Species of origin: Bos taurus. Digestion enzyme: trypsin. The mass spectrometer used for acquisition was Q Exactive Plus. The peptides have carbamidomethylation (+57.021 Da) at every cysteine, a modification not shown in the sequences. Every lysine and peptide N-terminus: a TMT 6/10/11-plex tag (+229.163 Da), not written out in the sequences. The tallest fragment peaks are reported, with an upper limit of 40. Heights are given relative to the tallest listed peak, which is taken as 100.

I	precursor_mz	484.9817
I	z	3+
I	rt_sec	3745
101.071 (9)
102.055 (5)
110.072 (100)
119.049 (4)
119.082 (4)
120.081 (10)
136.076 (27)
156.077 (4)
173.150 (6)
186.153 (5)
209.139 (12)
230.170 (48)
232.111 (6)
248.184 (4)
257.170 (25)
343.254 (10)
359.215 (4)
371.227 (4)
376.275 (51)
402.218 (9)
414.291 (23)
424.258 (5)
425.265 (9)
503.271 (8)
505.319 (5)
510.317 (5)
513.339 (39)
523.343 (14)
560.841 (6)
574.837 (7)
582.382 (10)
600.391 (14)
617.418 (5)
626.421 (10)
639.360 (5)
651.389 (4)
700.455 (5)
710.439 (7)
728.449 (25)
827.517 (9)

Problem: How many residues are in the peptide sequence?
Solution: 9 residues in total.

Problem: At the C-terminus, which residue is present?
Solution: K, lysine.

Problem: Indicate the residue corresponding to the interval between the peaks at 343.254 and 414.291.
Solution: With a residue mass of 71.037, alanine (A) matches the gap of 71.037.

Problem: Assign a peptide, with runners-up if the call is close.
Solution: LAVSQVIHK
Estimated probability: 99%

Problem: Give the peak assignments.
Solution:
immonium Q	101.071
immonium H	110.072
cleaved tag	230.170
y2^2	257.170
b1	343.254
y1	376.275
b2	414.291
y2	513.339
b4-H2O	582.382
b4	600.391
y3	626.421
a5	700.455
b5-H2O	710.439
b5	728.449
b6	827.517

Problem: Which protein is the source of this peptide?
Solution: Endopin 2C (Q32T06), residues 345 to 353.

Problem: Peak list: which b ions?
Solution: b1, b2, b4, b5 and b6.

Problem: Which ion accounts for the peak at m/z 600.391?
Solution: That's b4 at m/z 600.391, in other words the first 4 residues (LAVS), charge 1+.